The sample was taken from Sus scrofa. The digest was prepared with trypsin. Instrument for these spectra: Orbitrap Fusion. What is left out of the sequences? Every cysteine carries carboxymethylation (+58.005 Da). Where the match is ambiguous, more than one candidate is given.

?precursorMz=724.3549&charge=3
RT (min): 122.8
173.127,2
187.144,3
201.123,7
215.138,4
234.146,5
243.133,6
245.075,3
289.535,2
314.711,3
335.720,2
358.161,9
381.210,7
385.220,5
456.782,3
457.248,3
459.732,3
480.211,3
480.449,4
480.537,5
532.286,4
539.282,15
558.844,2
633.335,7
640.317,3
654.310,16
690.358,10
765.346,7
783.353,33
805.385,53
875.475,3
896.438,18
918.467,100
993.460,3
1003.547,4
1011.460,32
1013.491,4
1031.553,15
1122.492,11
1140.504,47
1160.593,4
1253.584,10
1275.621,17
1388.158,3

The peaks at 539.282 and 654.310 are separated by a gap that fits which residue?
Gap: 115.028 | Match: aspartate (D) | Residue mass: 115.027

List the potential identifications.
RLDFTGN(deam)LIEDIEDGTFSK
Probability correct: 99%
Other possibilities: -

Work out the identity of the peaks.
215.138	internal IE-CO
234.146	y2
243.133	internal IE
245.075	internal ED
358.161	internal IED
381.210	y3
385.220	b3
459.732	b8++
532.286	b4
539.282	y5
633.335	b5
654.310	y6
690.358	b6
765.346	y7-H2O
783.353	y7
805.385	b7
896.438	y8
918.467	b8
993.460	y9-H2O
1011.460	y9
1031.553	b9
1122.492	y10-H2O
1140.504	y10
1160.593	b10
1253.584	y11
1275.621	b11

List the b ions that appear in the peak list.
b3, b4, b5, b6, b7, b8, b9, b10 and b11.

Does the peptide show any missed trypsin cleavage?
The enzyme failed to cut after R1, giving a count of 1.

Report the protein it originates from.
Mimecan (OGN, A0A8D0X3E2), residues 147 to 165.